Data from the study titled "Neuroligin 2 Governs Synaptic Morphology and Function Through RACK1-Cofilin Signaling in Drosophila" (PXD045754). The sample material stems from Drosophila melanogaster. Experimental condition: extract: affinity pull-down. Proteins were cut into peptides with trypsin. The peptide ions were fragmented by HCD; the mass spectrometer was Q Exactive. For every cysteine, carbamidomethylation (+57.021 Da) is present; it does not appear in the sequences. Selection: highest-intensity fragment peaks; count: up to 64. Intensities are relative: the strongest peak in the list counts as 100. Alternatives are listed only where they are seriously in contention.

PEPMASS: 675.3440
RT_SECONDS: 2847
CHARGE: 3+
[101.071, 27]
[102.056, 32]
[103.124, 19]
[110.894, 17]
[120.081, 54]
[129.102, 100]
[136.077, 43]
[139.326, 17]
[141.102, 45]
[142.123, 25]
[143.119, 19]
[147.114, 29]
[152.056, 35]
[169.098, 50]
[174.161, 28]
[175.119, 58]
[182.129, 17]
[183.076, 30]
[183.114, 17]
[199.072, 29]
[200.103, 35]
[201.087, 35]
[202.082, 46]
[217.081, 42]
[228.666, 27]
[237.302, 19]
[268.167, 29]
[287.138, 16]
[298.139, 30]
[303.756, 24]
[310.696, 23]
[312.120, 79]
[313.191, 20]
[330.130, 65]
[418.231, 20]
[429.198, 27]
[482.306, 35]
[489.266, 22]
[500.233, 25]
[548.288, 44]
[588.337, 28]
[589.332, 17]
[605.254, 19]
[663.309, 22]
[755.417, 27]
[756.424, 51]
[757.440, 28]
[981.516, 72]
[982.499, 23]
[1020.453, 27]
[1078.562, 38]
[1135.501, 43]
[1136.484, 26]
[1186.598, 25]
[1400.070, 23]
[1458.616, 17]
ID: [Acetyl]-ASEVAQIPAEETPAVAAAEK
Probability: 99%
PTMs: acetylation on the N-terminus | Formula: C87H142N22O33 | Monoisotopic mass: 2023.0110 Da | Precursor error: -0.4 ppm | Explained intensity: 36% | Bonds covered: 10 of 19 | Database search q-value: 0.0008 | Source protein: Failed axon connections (fax, Q95RI5) | Residues: 2-21 | Observed mass: 2023.010 Da | Order not shown by the fragments: A1-S2, Q6-P8, A9-T12, P13-A14, A17-E19
Interpreted peaks:
- 147.114: y1 +K
- 418.231: y4 +AAE
- 489.266: y5 +A
- 588.337: y6 +V
- 756.424: y8 +PA
- 1186.598: y12
- 201.087: b2 +[Acetyl]-AS
- 330.130: b3 +E
- 429.198: b4 +V
- 500.233: b5 +A
- 129.102: y1-H2O
- 183.076: b2-H2O
- 312.120: b3-H2O
- 268.167: int PAV
- 298.139: int PAE
- 101.071: Q immonium
- 102.056: E immonium